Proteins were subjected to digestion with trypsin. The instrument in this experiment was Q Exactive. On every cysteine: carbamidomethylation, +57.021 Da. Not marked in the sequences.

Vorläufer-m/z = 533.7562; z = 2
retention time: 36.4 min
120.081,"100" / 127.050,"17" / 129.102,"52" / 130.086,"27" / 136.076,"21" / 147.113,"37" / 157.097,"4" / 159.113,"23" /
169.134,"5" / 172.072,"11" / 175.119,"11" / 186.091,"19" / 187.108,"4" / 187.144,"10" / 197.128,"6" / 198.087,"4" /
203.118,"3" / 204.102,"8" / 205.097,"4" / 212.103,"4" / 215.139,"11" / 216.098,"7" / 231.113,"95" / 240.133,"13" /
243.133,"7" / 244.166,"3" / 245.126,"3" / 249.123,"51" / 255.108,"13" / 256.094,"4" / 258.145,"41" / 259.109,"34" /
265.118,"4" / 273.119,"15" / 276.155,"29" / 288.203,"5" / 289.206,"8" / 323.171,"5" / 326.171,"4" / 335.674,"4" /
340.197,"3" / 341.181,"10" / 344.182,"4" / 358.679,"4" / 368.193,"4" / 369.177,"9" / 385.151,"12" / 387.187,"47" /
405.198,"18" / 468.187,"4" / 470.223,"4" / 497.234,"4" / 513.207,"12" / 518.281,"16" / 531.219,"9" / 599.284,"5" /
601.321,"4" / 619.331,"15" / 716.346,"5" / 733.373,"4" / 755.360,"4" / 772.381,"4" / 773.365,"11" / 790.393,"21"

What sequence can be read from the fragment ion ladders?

The precursor's neutral mass is 1065.498 Da, given m/z 533.7562 and charge 2+.

Take water plus a proton (19.018) as the start and read the y series from the C-terminus:
y1 147.113: +128.095 = K
y2 276.155: +129.042 = E
y3 405.198: +129.043 = E
y4 518.281: +113.083 = L/I
y5 619.331: +101.050 = T
y6 733.373: +114.042 = N
y7 790.393: +57.020 = G
Step from the final y ion to the whole peptide (MH+): 276.11 = possibly E + F (order not shown)

The steps fix [gap 276.11]GNTLEEK, where a mass stands for residues that they leave open. Leu and Ile weigh the same, so both are written L.

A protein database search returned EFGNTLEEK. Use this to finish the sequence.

276.11 = EF (calculated 276.111)
Calculated mass 1065.498 Da; observed 1065.498 Da.

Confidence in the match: 99%
Annotation:
immonium F 120.081
y1-H2O 129.102
a2 249.123
y3-H2O 387.187
y2-H2O 258.145
y1 147.113
b2-H2O 259.109
y2 276.155
y1-NH3 130.086
y7 790.393
y3 405.198
y4 518.281
int. GNT 273.119
y5 619.331
int. GNT-H2O 255.108
int. GN 172.072
y7-NH3 773.365
int. TL 215.139
int. TL-CO 187.144
b5-H2O 531.219
int. LE 243.133
int. NT 216.098
int. TL-H2O 197.128
y6-NH3 716.346
y6 733.373
int. TLE 344.182
int. FG 205.097
y5-H2O 601.321
y6-NH3(2+) 358.679
y7-H2O 772.381
int. NT-H2O 198.087
int. TLE-H2O 326.171